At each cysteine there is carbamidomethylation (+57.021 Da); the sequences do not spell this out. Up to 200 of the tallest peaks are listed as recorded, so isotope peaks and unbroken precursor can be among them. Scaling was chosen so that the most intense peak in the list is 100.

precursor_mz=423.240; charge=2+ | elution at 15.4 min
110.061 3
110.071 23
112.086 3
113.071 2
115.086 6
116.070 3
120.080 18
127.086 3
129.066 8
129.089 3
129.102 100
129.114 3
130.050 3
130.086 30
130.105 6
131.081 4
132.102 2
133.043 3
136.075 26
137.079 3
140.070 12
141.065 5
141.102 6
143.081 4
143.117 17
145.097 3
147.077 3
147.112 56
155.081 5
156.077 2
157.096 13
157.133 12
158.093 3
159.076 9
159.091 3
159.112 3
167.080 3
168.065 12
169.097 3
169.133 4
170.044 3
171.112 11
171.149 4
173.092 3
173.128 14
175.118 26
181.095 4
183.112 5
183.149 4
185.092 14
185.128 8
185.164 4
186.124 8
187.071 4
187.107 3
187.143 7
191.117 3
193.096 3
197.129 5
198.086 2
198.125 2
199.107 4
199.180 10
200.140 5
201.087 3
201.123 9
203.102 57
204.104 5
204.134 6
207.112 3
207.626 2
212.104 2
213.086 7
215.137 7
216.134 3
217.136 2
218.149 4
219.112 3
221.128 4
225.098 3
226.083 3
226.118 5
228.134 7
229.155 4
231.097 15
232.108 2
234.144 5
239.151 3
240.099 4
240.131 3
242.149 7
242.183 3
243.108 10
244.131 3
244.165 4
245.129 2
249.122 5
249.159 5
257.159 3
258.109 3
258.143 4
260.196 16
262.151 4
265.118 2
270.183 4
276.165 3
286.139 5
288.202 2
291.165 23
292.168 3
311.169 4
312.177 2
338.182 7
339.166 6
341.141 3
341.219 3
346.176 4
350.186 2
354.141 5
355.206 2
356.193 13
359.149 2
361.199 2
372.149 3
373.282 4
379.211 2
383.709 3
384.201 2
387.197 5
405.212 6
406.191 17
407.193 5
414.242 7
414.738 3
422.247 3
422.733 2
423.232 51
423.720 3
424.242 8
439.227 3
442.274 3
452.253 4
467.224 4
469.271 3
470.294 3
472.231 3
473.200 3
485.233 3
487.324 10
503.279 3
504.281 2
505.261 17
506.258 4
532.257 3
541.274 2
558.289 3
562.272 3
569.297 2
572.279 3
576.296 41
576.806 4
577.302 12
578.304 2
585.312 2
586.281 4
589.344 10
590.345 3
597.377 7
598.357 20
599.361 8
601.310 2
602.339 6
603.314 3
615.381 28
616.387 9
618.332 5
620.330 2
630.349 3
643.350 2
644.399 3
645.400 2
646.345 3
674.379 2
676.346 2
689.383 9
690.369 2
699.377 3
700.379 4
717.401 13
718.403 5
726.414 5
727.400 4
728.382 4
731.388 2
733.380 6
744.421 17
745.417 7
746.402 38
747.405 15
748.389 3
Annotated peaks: 129.102 a2; 130.086 y1-NH3; 147.112 y1; 157.096 b2; 216.134 y2-H2O; 234.144 y2; 242.149 int. GIA; 242.183 a3; 244.131 y5-H2O++; 270.183 b3; 286.139 int. AVD; 291.165 y3; 292.168 y3 M+1; 341.219 b4; 406.191 y4; 407.193 y4 M+1; 505.261 y5; 558.289 y6-H2O; 576.296 y6; 577.302 y6 M+1; 578.304 y6 M+2; 689.383 y7; 746.402 y8; 747.405 y8 M+1
Proposed sequence: VGIAVDGSK 0.99
Modified residues: none | Bond coverage: 8 of 8 | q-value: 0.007 | Stretches of unproven order: none

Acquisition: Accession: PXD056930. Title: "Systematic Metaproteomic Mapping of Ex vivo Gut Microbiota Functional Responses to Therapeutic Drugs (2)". The sample: organism: human gut metagenome; material: feces (ex vivo cultured gut microbiota). The peptides come from proteins digested with trypsin. The mass spectrometer used was Orbitrap Exploris 480, with HCD as the fragmentation method.